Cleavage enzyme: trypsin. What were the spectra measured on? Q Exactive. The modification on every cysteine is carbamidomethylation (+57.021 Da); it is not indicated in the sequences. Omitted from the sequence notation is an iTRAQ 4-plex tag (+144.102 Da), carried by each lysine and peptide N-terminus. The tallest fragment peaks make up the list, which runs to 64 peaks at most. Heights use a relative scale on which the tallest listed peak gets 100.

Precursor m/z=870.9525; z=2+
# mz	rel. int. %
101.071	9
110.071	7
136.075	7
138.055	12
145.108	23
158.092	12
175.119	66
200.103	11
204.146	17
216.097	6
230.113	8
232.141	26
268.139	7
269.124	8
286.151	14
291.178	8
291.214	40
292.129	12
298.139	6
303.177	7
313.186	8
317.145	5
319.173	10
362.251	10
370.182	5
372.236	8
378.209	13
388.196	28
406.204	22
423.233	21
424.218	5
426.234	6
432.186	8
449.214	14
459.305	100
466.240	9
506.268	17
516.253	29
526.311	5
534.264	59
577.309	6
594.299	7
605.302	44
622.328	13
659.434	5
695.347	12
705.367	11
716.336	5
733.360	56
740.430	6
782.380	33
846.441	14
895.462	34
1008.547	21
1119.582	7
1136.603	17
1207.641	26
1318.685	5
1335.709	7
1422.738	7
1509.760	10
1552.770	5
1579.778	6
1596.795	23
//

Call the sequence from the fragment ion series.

Precursor: m/z 870.9525; charge: 2+; neutral mass: 1739.890 Da.

Series: y; read from: C-terminus; start: water plus a proton (19.018):
y1 175.119: +156.101 = R
y2 303.177: +128.058 = Q
y3 466.240: +163.063 = Y
y4 594.299: +128.059 = Q
y5 695.347: +101.048 = T
y6 782.380: +87.033 = S
y7 895.462: +113.082 = L/I
y8 1008.547: +113.085 = L/I
y9 1136.603: +128.056 = Q
y10 1207.641: +71.038 = A
y11 1335.709: +128.068 = Q
y12 1422.738: +87.029 = S
y13 1509.760: +87.022 = S
Step from the final y ion to the whole peptide (MH+): 231.14 = S with the terminal +144.10

b-ion series, N-terminus onward, starting at 1.007 (a proton):
b1 232.141: +231.134 = S with the terminal +144.10
b2 319.173: +87.032 = S
b3 406.204: +87.031 = S
b4 534.264: +128.060 = Q
b5 605.302: +71.038 = A
b6 733.360: +128.058 = Q
b7 846.441: +113.081 = L/I

Answer: the peptide is SSSQAQILSTQYQR, with calculated mass 1739.892 Da. Note that the steps do not separate L from I.

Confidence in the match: confident
Identified fragments: y1 at 175.119 | y2 at 303.177 | y3 at 466.240 | y4 at 594.299 | y5 at 695.347 | y6 at 782.380 | y7 at 895.462 | y8 at 1008.547 | y9 at 1136.603 | y10 at 1207.641 | y11 at 1335.709 | y12 at 1422.738 | y13 at 1509.760 | b1 at 232.141 | b2 at 319.173 | b3 at 406.204 | b4 at 534.264 | b5 at 605.302 | b6 at 733.360 | b7 at 846.441 | y1-17 at 158.092 | y2-17 at 286.151 | y3-17 at 449.214 | y9-17 at 1119.582 | y11-17 at 1318.685 | b3-18 at 388.196 | b4-18 at 516.253 | b6-17 at 716.336 | a1 at 204.146 | a2 at 291.178 | a3 at 378.209 | a4 at 506.268 | a5 at 577.309 | a6 at 705.367 | QA internal at 200.103 | SQ internal at 216.097 | TQ internal at 230.113 | QY internal at 292.129 | AQI internal at 313.186 | STQ internal at 317.145 | immonium Q at 101.071 | immonium Y at 136.075 | whole tag at 145.108